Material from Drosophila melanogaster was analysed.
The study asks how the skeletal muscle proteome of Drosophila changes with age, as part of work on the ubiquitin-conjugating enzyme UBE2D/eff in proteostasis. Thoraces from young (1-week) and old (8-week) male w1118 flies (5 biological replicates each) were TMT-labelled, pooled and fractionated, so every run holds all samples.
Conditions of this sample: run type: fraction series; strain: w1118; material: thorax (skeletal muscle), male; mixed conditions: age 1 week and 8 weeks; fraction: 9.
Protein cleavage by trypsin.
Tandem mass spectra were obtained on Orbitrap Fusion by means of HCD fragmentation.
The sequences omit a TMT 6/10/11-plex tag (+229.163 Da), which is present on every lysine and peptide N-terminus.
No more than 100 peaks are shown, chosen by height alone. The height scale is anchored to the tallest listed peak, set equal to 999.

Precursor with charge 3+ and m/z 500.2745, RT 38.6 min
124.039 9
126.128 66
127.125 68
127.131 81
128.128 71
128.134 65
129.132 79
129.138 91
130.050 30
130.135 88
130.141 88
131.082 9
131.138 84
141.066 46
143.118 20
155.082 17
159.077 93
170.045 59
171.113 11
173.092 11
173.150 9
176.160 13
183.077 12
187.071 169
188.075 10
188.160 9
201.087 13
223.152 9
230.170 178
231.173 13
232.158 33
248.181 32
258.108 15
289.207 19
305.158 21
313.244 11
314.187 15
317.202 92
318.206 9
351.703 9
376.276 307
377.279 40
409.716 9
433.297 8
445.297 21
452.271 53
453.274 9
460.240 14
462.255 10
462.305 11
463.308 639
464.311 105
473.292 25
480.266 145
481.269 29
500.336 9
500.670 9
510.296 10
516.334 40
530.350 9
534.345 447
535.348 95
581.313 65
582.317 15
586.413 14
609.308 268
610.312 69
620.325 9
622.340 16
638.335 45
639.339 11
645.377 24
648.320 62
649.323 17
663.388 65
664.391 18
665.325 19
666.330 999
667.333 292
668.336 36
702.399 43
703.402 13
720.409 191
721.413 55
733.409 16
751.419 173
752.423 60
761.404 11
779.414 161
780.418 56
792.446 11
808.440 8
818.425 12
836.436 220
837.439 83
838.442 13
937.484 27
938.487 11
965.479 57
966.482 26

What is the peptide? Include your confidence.
SYEGIGEASK (0.99)

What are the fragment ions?
126.128 tag reporter, 127.125 tag reporter, 127.131 tag reporter, 128.128 tag reporter, 128.134 tag reporter, 129.132 tag reporter, 129.138 tag reporter, 130.135 tag reporter, 130.141 tag reporter, 131.082 internal AS-CO, 131.138 tag reporter, 141.066 internal AS-H2O, 143.118 internal GI-CO, 159.077 internal AS, 171.113 internal GI, 173.092 internal EA-CO, 183.077 internal EA-H2O, 187.071 internal EG, 188.075 internal EG iso1, 201.087 internal EA, 223.152 y2-H2O++, 230.170 cleaved tag, 231.173 cleaved tag iso1, 232.158 y2++, 258.108 internal GEA, 289.207 a1, 317.202 b1, 318.206 b1 iso1, 351.703 y5-H2O++, 376.276 y1, 377.279 y1 iso1, 445.297 y2-H2O, 452.271 a2, 453.274 a2 iso1, 462.255 b2-H2O, 463.308 y2, 464.311 y2 iso1, 480.266 b2, 481.269 b2 iso1, 516.334 y3-H2O, 534.345 y3, 535.348 y3 iso1, 581.313 a3, 582.317 a3 iso1, 609.308 b3, 610.312 b3 iso1, 638.335 a4, 639.339 a4 iso1, 645.377 y4-H2O, 648.320 b4-H2O, 649.323 b4-H2O iso1, 663.388 y4, 664.391 y4 iso1, 666.330 b4, 667.333 b4 iso1, 668.336 b4 iso2, 702.399 y5-H2O, 703.402 y5-H2O iso1, 720.409 y5, 721.413 y5 iso1, 751.419 a5, 752.423 a5 iso1, 761.404 b5-H2O, 779.414 b5, 780.418 b5 iso1, 808.440 a6, 818.425 b6-H2O, 836.436 b6, 837.439 b6 iso1, 838.442 b6 iso2, 937.484 a7, 938.487 a7 iso1, 965.479 b7, 966.482 b7 iso1